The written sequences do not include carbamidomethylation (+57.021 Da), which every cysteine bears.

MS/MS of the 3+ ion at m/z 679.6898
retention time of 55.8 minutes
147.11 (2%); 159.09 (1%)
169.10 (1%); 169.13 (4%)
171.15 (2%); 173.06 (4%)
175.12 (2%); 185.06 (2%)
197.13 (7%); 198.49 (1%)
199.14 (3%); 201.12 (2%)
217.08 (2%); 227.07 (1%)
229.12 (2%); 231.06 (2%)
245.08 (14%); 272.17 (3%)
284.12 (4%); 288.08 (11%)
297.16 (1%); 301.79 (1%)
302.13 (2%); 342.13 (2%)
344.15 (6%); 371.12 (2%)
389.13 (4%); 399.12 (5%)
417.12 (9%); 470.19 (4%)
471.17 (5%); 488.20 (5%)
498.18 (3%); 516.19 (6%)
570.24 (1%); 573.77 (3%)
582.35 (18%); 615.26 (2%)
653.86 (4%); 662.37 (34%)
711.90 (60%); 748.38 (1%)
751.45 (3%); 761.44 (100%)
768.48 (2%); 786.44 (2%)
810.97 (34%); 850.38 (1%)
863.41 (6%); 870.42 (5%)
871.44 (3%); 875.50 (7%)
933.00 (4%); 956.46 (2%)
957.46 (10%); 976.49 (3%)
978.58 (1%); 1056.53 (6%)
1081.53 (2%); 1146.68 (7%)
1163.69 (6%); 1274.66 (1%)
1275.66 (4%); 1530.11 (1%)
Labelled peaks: y1 (175.12), y2 (272.17), y6 (768.48), y10 (1163.69), y10++ (582.35), y11++ (662.37), y12++ (711.90), y13++ (761.44), y14++ (810.97), y15++ (875.50), y16++ (933.00), b2 (173.06), b3 (288.08), b4 (417.12), b5 (516.19), b6 (615.26), y6-NH3 (751.45), y8-NH3 (978.58), y10-NH3 (1146.68), y11-NH3++ (653.86), b4-H2O (399.12), b5-H2O (498.18), a4 (389.13), a5 (488.20), internal-PA (169.10), internal-VV-CO (171.15), internal-VV (199.14), internal-EV-CO (201.12), internal-DE-CO (217.08), internal-DE-H2O (227.07), internal-EV (229.12), internal-DD (231.06), internal-DE (245.08), internal-PAQ (297.16), internal-DEV (344.15)
Candidate peptides:
1. GDDEVVVCPAQVLVQRPR [confident]
Modifications: only the fixed ones; Chemical formula: C86H145N27O28S; Calculated monoisotopic mass: 2036.0473 Da; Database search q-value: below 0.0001; Source protein: WW domain-containing protein (SMACR_12886, A0A8S8ZYV8); Location: 4860-4877; Precursor neutral mass: 2036.048 Da; Stretches of unproven order: G1-D2, P9-V12, L13-R16

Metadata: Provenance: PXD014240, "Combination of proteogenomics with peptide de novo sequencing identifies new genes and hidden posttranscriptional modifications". The sample is from Sordaria macrospora. The sample: strain: R19027 (wild type); genotype: wild type; genome: PRJNA391581; material: mycelium; time: 7 days; medium: BMM liquid medium; method: trypsin digestion, pH 8. Proteins were cut into peptides with trypsin.